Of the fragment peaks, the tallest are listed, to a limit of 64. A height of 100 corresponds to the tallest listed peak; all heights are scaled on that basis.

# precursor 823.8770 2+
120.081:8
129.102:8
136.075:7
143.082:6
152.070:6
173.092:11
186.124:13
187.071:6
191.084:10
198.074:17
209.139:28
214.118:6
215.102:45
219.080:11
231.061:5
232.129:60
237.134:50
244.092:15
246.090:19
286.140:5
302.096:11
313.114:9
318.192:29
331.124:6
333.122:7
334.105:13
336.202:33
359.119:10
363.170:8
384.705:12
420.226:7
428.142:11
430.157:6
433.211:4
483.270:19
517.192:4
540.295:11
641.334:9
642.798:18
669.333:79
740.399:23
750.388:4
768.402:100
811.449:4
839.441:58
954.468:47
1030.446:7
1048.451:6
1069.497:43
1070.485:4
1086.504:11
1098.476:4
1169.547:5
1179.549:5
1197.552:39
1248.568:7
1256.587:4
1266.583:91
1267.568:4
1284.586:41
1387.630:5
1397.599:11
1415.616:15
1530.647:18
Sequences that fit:
- HVVFGEVADDQSMNV (0.99)
Mods: none; Formula: C70H107N19O25S; Calculated mass: 1645.7406 Da; Mass error: -0.7 ppm; Intensity explained: 83%; Cleavages seen: 12 of 14; Taxon: Sordaria macrospora; Observed mass: 1645.739 Da; Cleavage: one end was not made by the enzyme; Order not fixed by the main ion series: H1-V2, N14-V15
Peak identities: {"F immonium": 120.081, "GE internal": 187.071, "SM-CO internal": 191.084, "a2": 209.139, "y2-H2O": 214.118, "y2-NH3": 215.102, "SM internal": 219.080, "DD internal": 231.061, "y2": 232.129, "b2": 237.134, "DQ internal": 244.092, "MN internal": 246.090, "GEV internal": 286.140, "ADD internal": 302.096, "DQS-H2O internal": 313.114, "b3-H2O": 318.192, "DQS internal": 331.124, "SMN internal": 333.122, "b3": 336.202, "DDQ internal": 359.119, "y3": 363.170, "b7 2+": 384.705, "b8 2+": 420.226, "ADDQ internal": 430.157, "VFGE internal": 433.211, "b4": 483.270, "b5": 540.295, "b12 2+": 642.798, "b6": 669.333, "b7-H2O": 750.388, "b7": 768.402, "a8": 811.449, "b8": 839.441, "b9": 954.468, "b10": 1069.497, "b11-H2O": 1179.549, "b11": 1197.552, "a12": 1256.587, "b12-H2O": 1266.583, "b12-NH3": 1267.568, "b12": 1284.586, "a13": 1387.630, "b13": 1415.616}

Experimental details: Source species: Sordaria macrospora. Sample conditions: strain: R19027 (wild type); genotype: wild type; genome: PRJNA391581; material: mycelium; time: 7 days; medium: BMM liquid medium; method: trypsin digestion, pH 8. Digestion was done with trypsin.